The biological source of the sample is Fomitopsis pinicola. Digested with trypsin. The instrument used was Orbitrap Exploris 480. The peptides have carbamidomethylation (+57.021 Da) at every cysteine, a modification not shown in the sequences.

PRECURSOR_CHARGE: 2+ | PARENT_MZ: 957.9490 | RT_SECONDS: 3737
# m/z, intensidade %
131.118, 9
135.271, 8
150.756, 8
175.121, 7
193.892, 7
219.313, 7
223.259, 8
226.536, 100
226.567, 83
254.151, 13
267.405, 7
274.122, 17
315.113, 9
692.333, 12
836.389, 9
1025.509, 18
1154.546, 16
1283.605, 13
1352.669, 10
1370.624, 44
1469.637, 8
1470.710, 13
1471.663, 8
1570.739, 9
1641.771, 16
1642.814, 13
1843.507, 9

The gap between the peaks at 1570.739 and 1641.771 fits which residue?
The gap is 71.032, which matches alanine (A), residue mass 71.037.

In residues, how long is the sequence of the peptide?
Its length is 16 residues.

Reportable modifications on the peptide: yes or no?
Modifications to report: none.

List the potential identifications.
ICATVSEESFVEQYPR
Certainty: 0.99

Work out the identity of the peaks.
175.121 y1 | 274.122 b2 | 692.333 y5 | 1025.509 y8 | 1154.546 y9 | 1283.605 y10 | 1370.624 y11 | 1570.739 y13 | 1641.771 y14

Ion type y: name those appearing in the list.
y1, y5, y8, y9, y10, y11, y13 and y14.

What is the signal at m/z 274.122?
Ion b2 is the peak at m/z 274.122: the first 2 residues (IC), charge 1+.

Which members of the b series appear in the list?
b2.